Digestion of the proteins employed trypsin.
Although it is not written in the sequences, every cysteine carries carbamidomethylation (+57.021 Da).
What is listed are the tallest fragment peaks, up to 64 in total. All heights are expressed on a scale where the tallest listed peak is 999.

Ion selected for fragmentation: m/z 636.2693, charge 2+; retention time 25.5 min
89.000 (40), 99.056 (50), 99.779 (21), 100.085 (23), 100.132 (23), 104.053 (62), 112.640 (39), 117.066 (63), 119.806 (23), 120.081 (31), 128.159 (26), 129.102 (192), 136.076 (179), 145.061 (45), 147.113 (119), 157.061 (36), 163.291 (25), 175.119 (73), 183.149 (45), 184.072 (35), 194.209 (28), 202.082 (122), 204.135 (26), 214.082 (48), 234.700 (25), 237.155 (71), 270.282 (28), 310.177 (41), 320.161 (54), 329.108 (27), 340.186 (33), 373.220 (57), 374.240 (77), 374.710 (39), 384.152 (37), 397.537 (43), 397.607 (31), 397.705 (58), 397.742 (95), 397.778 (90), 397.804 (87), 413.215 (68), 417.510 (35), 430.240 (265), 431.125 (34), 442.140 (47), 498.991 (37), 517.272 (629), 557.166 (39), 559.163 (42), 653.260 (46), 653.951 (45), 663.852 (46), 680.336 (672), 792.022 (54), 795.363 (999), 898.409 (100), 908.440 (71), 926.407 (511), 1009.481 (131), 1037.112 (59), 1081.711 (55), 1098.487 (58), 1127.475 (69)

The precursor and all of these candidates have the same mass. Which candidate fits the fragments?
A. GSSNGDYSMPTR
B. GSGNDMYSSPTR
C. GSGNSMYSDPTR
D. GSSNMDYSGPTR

Candidate D.

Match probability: 99%
Explained peaks:
175.119	y1
373.220	y3
430.240	y4
517.272	y5
680.336	y6
795.363	y7
926.407	y8
1127.475	y10
145.061	b2
413.215	y4-NH3
214.082	b3-H2O
329.108	b4-NH3
117.066	a2
184.072	internal SN-H2O
202.082	internal SN
104.053	Imm-M
136.076	Imm-Y